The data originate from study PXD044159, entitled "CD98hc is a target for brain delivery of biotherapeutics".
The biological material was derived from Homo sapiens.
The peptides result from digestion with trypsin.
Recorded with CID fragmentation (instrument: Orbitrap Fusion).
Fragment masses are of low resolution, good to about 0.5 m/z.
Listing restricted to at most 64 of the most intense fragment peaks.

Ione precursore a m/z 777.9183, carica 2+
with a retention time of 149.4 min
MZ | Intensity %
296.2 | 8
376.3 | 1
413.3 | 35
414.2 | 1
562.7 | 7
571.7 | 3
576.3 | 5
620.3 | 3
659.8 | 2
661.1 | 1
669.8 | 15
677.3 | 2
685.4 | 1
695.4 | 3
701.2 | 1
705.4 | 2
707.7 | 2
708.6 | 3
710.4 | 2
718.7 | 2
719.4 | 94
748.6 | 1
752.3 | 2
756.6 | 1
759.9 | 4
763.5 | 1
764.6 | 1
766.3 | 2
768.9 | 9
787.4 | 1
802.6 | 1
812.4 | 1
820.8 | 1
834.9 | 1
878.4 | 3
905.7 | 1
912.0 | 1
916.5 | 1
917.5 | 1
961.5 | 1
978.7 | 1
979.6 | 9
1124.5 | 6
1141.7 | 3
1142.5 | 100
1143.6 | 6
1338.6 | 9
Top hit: [TMT6plex]-EMLSSTTYPVVV
Match confidence: 0.90
Chemical formula: C67[13C]4H116N13[15N]O22S | Backbone bonds with an ion: 4 of 11 | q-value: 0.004 | Protein: Synapsin-1 (SYN1, P17600) | Position in protein: 257-268 | Order not shown by the fragments: E1-T6, P9-V10
Fragment ions:
y(4): 413.3
y(4) M+1: 414.2
y(5): 576.3
precursor-H2O²⁺: 768.9
b(6): 878.4
b(7): 979.6
b(8)-H2O: 1124.5
b(8): 1142.5
b(8) M+1: 1143.6
b(10): 1338.6